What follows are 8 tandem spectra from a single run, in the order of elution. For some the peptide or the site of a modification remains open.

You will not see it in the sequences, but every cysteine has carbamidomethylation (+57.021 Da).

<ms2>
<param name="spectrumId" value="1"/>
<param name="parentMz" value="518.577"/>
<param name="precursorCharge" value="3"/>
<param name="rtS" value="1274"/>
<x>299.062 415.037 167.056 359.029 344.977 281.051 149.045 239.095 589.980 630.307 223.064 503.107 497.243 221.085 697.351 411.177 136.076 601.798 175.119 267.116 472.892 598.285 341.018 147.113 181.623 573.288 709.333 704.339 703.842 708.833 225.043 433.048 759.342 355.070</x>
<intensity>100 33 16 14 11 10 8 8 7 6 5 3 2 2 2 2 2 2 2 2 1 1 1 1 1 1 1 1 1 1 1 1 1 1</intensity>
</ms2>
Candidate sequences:
1. M(+15.99)FGGPGTSSRPSSNR, probability 0.90
Theoretical neutral mass: 1552.7052 Da
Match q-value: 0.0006
Taxon: Cricetulus griseus
Peaks accounted for: 175.119 (y_1+), 573.288 (y_11++), 601.798 (y_12++), 630.307 (y_13++), 703.842 (y_14++), 267.116 (a_2+), 497.243 (precursor-CH4SO+++), 704.339 (y_14++ isotope)

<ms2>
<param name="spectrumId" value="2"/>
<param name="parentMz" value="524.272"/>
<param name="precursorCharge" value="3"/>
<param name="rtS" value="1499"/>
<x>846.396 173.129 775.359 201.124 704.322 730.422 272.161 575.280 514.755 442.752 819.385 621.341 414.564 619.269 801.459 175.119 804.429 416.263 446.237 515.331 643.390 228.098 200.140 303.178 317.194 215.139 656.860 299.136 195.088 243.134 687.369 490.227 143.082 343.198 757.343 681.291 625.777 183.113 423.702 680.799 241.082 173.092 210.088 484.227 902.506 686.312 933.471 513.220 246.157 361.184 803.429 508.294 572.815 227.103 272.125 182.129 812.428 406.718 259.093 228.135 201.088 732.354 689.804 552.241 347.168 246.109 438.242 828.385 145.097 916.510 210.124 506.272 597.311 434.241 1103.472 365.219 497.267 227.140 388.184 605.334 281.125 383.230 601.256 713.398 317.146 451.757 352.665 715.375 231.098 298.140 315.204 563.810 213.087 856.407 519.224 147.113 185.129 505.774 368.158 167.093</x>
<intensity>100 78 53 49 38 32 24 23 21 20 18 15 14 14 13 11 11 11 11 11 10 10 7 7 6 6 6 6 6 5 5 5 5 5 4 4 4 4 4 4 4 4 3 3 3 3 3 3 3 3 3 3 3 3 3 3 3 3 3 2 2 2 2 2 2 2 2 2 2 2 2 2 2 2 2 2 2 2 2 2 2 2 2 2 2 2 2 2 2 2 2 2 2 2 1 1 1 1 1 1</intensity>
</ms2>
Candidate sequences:
1. EEAPEVTKPSQVEK, probability 0.90
Theoretical neutral mass: 1569.7886 Da
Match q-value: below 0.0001
Peaks accounted for: 147.113 (y_1+), 687.369 (y_6+), 916.510 (y_8+), 508.294 (y_9++), 572.815 (y_10++), 621.341 (y_11++), 414.564 (y_11+++), 656.860 (y_12++), 438.242 (y_12+++), 259.093 (b_2+), 563.810 (y_10-H2O++), 241.082 (b_2-H2O+), 231.098 (a_2+)
Likely also present: GSTASQVLQR, charge 2, m/z 523.78; its peaks: 175.119 (y_1+), 246.109 (b_3+), 303.178 (y_2+), 317.146 (b_4+), 416.263 (y_3+), 515.331 (y_4+), 643.390 (y_5+), 730.422 (y_6+), 801.459 (y_7+), 902.506 (y_8+)

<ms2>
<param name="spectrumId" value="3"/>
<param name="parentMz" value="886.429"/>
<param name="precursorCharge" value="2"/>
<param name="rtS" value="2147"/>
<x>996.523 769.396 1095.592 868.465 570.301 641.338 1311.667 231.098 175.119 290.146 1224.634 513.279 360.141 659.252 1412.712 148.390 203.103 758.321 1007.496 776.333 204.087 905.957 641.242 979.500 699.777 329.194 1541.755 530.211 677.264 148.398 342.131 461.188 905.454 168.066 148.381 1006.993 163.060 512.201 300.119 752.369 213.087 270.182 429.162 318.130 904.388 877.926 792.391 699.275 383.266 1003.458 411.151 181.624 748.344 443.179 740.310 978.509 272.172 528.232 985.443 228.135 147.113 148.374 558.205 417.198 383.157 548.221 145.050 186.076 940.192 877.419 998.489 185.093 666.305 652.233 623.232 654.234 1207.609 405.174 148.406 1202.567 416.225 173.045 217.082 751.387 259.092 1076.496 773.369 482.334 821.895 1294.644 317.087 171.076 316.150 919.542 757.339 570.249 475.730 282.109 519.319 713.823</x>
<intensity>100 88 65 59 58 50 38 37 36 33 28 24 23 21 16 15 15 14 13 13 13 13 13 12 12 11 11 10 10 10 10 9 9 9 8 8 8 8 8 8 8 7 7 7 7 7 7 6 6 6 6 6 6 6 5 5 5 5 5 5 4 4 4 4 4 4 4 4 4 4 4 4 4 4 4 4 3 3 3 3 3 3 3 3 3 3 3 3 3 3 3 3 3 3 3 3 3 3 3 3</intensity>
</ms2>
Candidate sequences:
1. TEETSEVQVQAGPSGPR, probability 0.99
Theoretical neutral mass: 1770.8384 Da
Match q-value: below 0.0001
Taxon: Cricetulus griseus
Peaks accounted for: 175.119 (y_1+), 272.172 (y_2+), 329.194 (y_3+), 416.225 (y_4+), 513.279 (y_5+), 570.301 (y_6+), 641.338 (y_7+), 769.396 (y_8+), 868.465 (y_9+), 996.523 (y_10+), 1095.592 (y_11+), 1224.634 (y_12+), 1311.667 (y_13+), 1412.712 (y_14+), 1541.755 (y_15+), 231.098 (b_2+), 360.141 (b_3+), 461.188 (b_4+), 548.221 (b_5+), 677.264 (b_6+), 776.333 (b_7+), 904.388 (b_8+), 1003.458 (b_9+), 751.387 (y_8-H2O+), 752.369 (y_8-NH3+), 978.509 (y_10-H2O+), 979.500 (y_10-NH3+), 1207.609 (y_12-NH3+), 1294.644 (y_13-NH3+), 213.087 (b_2-H2O+), 342.131 (b_3-H2O+), 443.179 (b_4-H2O+), 530.211 (b_5-H2O+), 659.252 (b_6-H2O+), 758.321 (b_7-H2O+), 985.443 (b_9-H2O+), 203.103 (a_2+), 877.419 (precursor-H2O++), 185.093 (int(PS)), 217.082 (int(SE)), 228.135 (int(VQ)), 259.092 (int(EE)), 300.119 (int(ETS-H2O)), 316.150 (int(SEV)), 318.130 (int(ETS)), 417.198 (int(TSEV)), 877.926 (precursor-H2O++ isotope)

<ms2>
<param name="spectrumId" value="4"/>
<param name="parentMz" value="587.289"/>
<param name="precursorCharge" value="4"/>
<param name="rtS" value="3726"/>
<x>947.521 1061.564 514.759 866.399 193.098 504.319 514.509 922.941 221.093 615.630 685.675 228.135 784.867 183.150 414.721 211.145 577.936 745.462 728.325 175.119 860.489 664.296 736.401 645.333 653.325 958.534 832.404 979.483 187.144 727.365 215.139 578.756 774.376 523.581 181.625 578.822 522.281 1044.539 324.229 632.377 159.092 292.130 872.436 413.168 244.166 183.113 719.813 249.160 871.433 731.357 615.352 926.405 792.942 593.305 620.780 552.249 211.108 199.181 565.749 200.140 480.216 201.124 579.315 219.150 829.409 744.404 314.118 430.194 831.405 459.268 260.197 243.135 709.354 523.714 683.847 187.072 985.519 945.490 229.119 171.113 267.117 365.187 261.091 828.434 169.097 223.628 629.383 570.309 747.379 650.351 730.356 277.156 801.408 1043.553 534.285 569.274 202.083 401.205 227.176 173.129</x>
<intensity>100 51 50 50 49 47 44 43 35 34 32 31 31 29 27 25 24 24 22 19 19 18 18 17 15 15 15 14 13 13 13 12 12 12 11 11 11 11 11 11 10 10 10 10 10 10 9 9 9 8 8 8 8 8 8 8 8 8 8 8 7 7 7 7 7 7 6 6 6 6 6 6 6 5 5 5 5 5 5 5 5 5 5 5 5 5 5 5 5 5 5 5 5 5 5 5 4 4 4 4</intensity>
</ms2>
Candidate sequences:
1. GYAPLLYLQSHCDVPADRDR, probability 0.99
Theoretical neutral mass: 2345.1223 Da
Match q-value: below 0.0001
Peaks accounted for: 175.119 (y_1+), 223.628 (y_3++), 365.187 (y_6++), 828.434 (y_7+), 414.721 (y_7++), 552.249 (y_9++), 620.780 (y_10++), 664.296 (y_11++), 728.325 (y_12++), 784.867 (y_13++), 523.581 (y_13+++), 866.399 (y_14++), 577.936 (y_14+++), 922.941 (y_15++), 615.630 (y_15+++), 979.483 (y_16++), 653.325 (y_16+++), 685.675 (y_17+++), 514.509 (y_17++++), 709.354 (y_18+++), 221.093 (b_2+), 292.130 (b_3+), 615.352 (b_6+), 719.813 (y_12-NH3++), 193.098 (a_2+), 324.229 (int(PLL)), 514.759 (y_17++++ isotope)
Likely also present: INSDLQPFIK, charge 2, m/z 587.83; its peaks: 228.135 (b_2+), 260.197 (y_2+), 430.194 (b_4+), 504.319 (y_4+), 632.377 (y_5+), 745.462 (y_6+), 860.489 (y_7+), 947.521 (y_8+), 1061.564 (y_9+)

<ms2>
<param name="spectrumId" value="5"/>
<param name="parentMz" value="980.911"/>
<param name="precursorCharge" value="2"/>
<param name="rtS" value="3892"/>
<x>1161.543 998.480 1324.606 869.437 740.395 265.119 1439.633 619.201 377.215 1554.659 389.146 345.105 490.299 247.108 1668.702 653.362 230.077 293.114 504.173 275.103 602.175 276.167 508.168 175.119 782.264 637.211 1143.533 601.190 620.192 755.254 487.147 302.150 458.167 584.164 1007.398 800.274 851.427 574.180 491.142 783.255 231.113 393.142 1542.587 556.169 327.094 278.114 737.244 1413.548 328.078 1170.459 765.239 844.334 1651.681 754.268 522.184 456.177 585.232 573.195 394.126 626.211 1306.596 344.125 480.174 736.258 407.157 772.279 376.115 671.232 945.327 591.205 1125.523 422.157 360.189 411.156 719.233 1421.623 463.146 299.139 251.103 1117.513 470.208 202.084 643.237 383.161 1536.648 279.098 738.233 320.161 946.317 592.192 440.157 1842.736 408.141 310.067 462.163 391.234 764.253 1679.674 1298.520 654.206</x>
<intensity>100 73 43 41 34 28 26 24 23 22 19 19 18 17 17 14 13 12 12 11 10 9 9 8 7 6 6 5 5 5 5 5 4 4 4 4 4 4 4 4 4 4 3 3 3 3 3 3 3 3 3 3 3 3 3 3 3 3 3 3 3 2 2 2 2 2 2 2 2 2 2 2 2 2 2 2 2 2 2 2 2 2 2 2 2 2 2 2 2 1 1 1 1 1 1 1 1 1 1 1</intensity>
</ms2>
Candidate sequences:
1. EYNDDYYEESYLTTR, probability 0.99
Theoretical neutral mass: 1959.8010 Da
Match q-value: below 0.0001
Peaks accounted for: 175.119 (y_1+), 276.167 (y_2+), 377.215 (y_3+), 490.299 (y_4+), 653.362 (y_5+), 740.395 (y_6+), 869.437 (y_7+), 998.480 (y_8+), 1161.543 (y_9+), 1324.606 (y_10+), 1439.633 (y_11+), 1554.659 (y_12+), 1668.702 (y_13+), 293.114 (b_2+), 407.157 (b_3+), 522.184 (b_4+), 637.211 (b_5+), 800.274 (b_6+), 360.189 (y_3-NH3+), 851.427 (y_7-H2O+), 1143.533 (y_9-H2O+), 1306.596 (y_10-H2O+), 1421.623 (y_11-H2O+), 1536.648 (y_12-H2O+), 1651.681 (y_13-NH3+), 275.103 (b_2-H2O+), 389.146 (b_3-H2O+), 504.173 (b_4-H2O+), 619.201 (b_5-H2O+), 782.264 (b_6-H2O+), 783.255 (b_6-NH3+), 945.327 (b_7-H2O+), 946.317 (b_7-NH3+), 265.119 (a_2+), 772.279 (a_6+), 202.084 (int(ND-CO)), 230.077 (int(ND)), 251.103 (int(SY)), 278.114 (int(YN)), 279.098 (int(DY)), 345.105 (int(NDD)), 393.142 (int(YND)), 394.126 (int(DDY)), 422.157 (int(YEE)), 456.177 (int(YYE)), 508.168 (int(YNDD))

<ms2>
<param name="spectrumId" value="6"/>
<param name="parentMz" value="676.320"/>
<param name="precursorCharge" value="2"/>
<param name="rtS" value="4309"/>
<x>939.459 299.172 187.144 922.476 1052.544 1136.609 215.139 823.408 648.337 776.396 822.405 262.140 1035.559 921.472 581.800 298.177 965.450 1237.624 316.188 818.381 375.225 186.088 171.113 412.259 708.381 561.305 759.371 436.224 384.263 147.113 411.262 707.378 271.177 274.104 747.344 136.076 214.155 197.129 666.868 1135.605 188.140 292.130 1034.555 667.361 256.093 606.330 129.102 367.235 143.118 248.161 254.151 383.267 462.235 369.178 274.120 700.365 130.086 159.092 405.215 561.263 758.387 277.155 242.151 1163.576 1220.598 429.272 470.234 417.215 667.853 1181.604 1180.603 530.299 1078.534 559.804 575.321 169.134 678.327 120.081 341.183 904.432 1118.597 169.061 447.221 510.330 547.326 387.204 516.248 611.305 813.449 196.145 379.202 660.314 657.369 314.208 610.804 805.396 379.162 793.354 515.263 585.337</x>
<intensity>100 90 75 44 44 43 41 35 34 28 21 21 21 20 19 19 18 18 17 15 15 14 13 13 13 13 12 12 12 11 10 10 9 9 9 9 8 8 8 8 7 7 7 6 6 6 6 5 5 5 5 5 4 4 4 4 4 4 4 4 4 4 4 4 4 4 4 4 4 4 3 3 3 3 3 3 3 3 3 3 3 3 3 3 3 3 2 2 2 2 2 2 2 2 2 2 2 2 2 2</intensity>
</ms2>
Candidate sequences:
1. DGTLFAWNNGEK, probability 0.90
Theoretical neutral mass: 1350.6204 Da
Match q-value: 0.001
Peaks accounted for: 147.113 (y_1+), 447.221 (y_4+), 561.263 (y_5+), 747.344 (y_6+), 818.381 (y_7+), 965.450 (y_8+), 1078.534 (y_9+), 274.104 (b_3+), 129.102 (y_1-H2O+), 130.086 (y_1-NH3+), 256.093 (b_3-H2O+), 369.178 (b_4-H2O+), 516.248 (b_5-H2O+), 120.081 (F immonium), 159.092 (W immonium)
Likely also present: TLTIVDTGIGMTK, charge 2, m/z 675.37; its peaks: 215.139 (b_2+), 248.161 (y_2+), 316.188 (b_3+), 379.202 (y_3+), 429.272 (b_4+), 436.224 (y_4+), 606.330 (y_6+), 707.378 (y_7+), 822.405 (y_8+), 921.472 (y_9+), 1034.555 (y_10+), 1135.605 (y_11+)

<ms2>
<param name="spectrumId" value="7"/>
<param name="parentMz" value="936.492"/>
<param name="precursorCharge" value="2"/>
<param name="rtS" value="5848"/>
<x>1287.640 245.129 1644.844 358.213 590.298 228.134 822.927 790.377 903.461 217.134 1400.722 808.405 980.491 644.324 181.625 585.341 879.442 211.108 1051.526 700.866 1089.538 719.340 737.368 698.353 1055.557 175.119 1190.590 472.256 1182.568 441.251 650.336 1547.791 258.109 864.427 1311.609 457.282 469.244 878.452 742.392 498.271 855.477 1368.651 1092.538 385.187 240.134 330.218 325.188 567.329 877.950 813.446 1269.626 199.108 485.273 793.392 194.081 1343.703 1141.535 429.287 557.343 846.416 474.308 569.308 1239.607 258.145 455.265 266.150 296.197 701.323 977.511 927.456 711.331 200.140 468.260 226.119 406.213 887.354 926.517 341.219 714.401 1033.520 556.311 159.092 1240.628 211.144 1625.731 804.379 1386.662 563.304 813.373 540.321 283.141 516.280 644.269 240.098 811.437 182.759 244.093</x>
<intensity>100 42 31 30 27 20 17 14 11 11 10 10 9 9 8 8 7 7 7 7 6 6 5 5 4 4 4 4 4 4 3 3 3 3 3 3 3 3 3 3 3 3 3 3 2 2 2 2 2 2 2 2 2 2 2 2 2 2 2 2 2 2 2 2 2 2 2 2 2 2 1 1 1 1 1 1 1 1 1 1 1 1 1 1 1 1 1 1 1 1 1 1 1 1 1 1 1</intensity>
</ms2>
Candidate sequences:
1. VQPFLPTWLAEPSCVK, probability 0.99
Theoretical neutral mass: 1870.9651 Da
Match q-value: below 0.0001
Peaks accounted for: 406.213 (y_3+), 590.298 (y_5+), 719.340 (y_6+), 790.377 (y_7+), 903.461 (y_8+), 1089.538 (y_9+), 1190.590 (y_10+), 1287.640 (y_11+), 644.324 (y_11++), 1400.722 (y_12+), 700.866 (y_12++), 1547.791 (y_13+), 1644.844 (y_14+), 822.927 (y_14++), 228.134 (b_2+), 325.188 (b_3+), 472.256 (b_4+), 585.341 (b_5+), 701.323 (y_6-H2O+), 1269.626 (y_11-H2O+), 877.950 (y_15-H2O++), 211.108 (b_2-NH3+), 567.329 (b_5-H2O+), 200.140 (a_2+), 557.343 (a_5+), 199.108 (int(PT)), 211.144 (int(LP)), 217.134 (int(PF-CO)), 226.119 (int(QP)), 245.129 (int(PF)), 358.213 (int(PFL)), 385.187 (int(PTW)), 455.265 (int(PFLP)), 498.271 (int(LPTW)), 556.311 (int(PFLPT)), 569.308 (int(PTWLA)), 698.353 (int(PTWLAE)), 742.392 (int(PFLPTW)), 159.092 (W immonium), 878.452 (y_15-H2O++ isotope)
Likely also present: EKLCYVALDFEQEMATAASSSSLEK, charge 3, m/z 936.44; its peaks: 258.145 (b_2+), 563.304 (y_5+), 650.336 (y_6+), 737.368 (y_7+), 793.392 (b_6+), 808.405 (y_8+), 864.427 (b_7+), 879.442 (y_9+), 977.511 (b_8+), 980.491 (y_10+), 1051.526 (y_11+), 1092.538 (b_9+), 1182.568 (y_12+), 1239.607 (b_10+), 1311.609 (y_13+), 1368.651 (b_11+)

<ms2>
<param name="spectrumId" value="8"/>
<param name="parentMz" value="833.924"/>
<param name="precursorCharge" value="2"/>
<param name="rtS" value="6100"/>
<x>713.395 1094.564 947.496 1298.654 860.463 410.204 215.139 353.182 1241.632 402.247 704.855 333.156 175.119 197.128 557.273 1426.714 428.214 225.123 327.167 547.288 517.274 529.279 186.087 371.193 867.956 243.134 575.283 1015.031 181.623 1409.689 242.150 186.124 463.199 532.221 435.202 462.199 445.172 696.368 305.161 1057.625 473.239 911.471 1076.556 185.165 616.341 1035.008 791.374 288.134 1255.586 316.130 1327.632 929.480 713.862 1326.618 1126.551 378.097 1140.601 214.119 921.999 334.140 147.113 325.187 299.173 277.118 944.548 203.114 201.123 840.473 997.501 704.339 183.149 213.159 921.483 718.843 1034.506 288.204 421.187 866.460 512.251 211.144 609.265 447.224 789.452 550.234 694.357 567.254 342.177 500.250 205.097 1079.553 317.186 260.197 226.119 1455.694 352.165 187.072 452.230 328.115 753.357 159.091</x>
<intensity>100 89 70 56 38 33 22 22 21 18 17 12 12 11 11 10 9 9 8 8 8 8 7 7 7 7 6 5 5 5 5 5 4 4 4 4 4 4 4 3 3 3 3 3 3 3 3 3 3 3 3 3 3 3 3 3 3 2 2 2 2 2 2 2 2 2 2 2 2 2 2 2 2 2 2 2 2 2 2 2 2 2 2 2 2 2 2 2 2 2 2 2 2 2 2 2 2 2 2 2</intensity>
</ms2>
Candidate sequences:
1. GSIPAMSYAPFRDVR, probability 0.55
Peaks accounted for: 175.119 (y_1+), 789.452 (y_6+), 860.463 (y_7+), 1241.632 (y_10+), 1409.689 (y_12+), 557.273 (b_6+), 529.279 (a_6+)

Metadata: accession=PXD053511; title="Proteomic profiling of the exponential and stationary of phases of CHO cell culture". Organism of origin: Cricetulus griseus. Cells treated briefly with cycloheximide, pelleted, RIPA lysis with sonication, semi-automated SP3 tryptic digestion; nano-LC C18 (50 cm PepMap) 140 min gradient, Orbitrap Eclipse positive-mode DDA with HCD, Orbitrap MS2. Sample conditions: strain: CHO-K1GS (non-antibody producing); material: cell pellet; medium: CD FortiCHO with 4 mM L-glutamine; treatment: cycloheximide before harvest; dose: 100 µg/ml for 5 min; time: 96 h (exponential phase). The protease used was trypsin. Instrument: Orbitrap Eclipse, HCD.